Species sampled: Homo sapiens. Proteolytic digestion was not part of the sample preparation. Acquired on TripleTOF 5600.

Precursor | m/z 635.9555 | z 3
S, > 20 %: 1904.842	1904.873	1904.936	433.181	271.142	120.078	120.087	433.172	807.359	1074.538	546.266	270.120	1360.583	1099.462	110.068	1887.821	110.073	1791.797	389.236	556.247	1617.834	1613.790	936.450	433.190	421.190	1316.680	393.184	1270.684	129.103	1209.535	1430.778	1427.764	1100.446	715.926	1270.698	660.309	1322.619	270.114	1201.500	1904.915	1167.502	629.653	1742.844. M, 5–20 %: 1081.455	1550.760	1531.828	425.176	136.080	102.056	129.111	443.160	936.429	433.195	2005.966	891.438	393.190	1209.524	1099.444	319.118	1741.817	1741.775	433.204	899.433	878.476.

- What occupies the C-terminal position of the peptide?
  It is glycine (G).

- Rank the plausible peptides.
  YPDAHLSAEDFNIYGHG
Estimated probability: 99%

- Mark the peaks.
  102.06 imm E; 110.07 imm H; 120.08 imm F; 136.08 a1; 270.12 y3; 433.18 y4; 546.27 y5; 660.31 y6; 807.36 y7; 1081.46 b10-H2O; 1099.46 b10; 1209.52 y11; 1322.62 y12; 1360.58 b12